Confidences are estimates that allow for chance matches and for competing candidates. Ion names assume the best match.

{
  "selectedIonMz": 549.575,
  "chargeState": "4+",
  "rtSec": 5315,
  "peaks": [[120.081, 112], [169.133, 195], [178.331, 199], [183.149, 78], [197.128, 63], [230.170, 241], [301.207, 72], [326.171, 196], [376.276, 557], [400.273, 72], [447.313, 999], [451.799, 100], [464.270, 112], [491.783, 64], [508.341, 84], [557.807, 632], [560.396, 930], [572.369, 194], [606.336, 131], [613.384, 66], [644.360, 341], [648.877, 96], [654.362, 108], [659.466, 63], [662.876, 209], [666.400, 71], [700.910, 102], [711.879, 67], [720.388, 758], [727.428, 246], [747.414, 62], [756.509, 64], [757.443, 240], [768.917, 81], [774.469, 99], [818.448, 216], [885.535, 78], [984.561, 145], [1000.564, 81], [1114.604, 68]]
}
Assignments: 376.276: y1, 447.313: y2, 560.396: y3, 659.466: y4, 756.509: y5, 885.535: b5, 1000.564: b6, 1114.604: b7, 557.807: b7^2+, 606.336: b8^2+, 662.876: b9^2+, 720.388: b10^2+, 768.917: b11^2+, 818.448: b12^2+, 491.783: b6-H2O^2+, 654.362: b9-NH3^2+, 711.879: b10-NH3^2+, 169.133: internal PV-CO, 197.128: internal PV, 326.171: internal PLD, 230.170: intact tag
Candidate: WLDLK[TMT6plex]DNPLDPVLAK[TMT6plex]
Assignment confidence: 99%
Mods: a TMT 6/10/11-plex tag on K5 and a TMT 6/10/11-plex tag on K15
Formula: C97[13C]8H169N21[15N]2O27
Intensity explained: 70%
Bonds covered: 10 of 14
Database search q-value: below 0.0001
Protein: Leucine-rich repeat-containing protein 59 (LRRC59, Q96AG4)
Species: Homo sapiens
Neutral mass: 2194.271 Da
Stretches of unproven order: W1-K5

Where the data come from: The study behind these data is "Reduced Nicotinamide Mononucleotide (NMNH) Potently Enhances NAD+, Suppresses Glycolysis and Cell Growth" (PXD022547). Sample from Homo sapiens. Experimental condition: material: cultured cells. Digestion of the proteins employed trypsin. Mass spectrometer Orbitrap Fusion Lumos, fragmentation HCD.